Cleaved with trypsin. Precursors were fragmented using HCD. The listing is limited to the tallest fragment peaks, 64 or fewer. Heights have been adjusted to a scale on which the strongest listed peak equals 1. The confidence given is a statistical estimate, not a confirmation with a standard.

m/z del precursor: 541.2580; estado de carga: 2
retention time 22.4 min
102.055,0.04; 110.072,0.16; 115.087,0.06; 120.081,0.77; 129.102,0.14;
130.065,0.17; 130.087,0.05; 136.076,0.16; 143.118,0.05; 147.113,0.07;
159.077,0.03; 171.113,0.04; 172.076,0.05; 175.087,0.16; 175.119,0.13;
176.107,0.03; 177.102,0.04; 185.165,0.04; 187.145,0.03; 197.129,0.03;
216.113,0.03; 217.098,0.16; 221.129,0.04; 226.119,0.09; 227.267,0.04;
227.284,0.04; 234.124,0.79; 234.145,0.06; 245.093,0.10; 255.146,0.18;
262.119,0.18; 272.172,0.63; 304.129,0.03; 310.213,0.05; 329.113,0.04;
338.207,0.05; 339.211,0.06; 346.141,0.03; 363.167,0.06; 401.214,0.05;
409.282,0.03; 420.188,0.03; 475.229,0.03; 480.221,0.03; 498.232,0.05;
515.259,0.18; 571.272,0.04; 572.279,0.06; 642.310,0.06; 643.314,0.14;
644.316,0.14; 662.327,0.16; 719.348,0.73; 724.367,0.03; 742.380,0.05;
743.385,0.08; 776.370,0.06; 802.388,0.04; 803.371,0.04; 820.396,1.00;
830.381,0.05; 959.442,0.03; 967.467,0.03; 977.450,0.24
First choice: NFTGFNEPR
P(correct): 0.99
Competing matches: nothing close
Calculated mass: 1080.4989 Da | Explained intensity: 66% | Bond coverage: 8 of 8 | Measured neutral mass: 1080.501 Da | Termini: one end was not made by the enzyme | Stretches of unproven order: none
Assigned peaks: 102.055: immonium E | 120.081: immonium F | 159.077: internal-TG | 175.119: y1 | 234.124: a2 | 245.093: b2-NH3 | 255.146: y2-NH3 | 262.119: b2 | 272.172: y2 | 346.141: b3-NH3 | 363.167: b3 | 401.214: y3 | 420.188: b4 | 475.229: y8-H2O²⁺ | 498.232: y4-NH3 | 515.259: y4 | 644.316: y5-H2O | 662.327: y5 | 719.348: y6 | 802.388: y7-H2O | 803.371: y7-NH3 | 820.396: y7 | 967.467: y8